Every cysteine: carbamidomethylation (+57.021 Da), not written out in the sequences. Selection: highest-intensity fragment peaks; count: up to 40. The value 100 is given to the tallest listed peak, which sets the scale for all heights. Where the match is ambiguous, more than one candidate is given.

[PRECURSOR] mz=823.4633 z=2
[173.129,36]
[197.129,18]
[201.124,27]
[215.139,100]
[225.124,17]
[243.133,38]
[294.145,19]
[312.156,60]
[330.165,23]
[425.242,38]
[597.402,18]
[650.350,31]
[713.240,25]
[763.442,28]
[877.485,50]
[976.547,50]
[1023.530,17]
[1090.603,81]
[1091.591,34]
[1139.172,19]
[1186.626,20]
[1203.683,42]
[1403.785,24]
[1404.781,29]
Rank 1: EISLLNVNIQDIFK (prob. 99%)
PTMs: none | Calculated monoisotopic mass: 1644.9087 Da | Residues the ladder does not order: E1-I2, Q10-K14
Identified fragments: y5 = 650.350, y6 = 763.442, y7 = 877.485, y8 = 976.547, y9 = 1090.603, y10 = 1203.683, y12 = 1403.785, b2 = 243.133, b3 = 330.165, y10-NH3 = 1186.626, b2-H2O = 225.124, b3-H2O = 312.156, b4-H2O = 425.242, a2 = 215.139, internal IS-CO = 173.129, internal IS = 201.124, y12 isotope = 1404.781

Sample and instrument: Experimental condition: organism: Plasmodium falciparum; strain: NF54; extract: streptavidin pull-down of biotinylated proteins; method: nanoLC-MS/MS Orbitrap Exploris 480 DDA positive mode. Proteolysis: trypsin. The fragments were produced by HCD.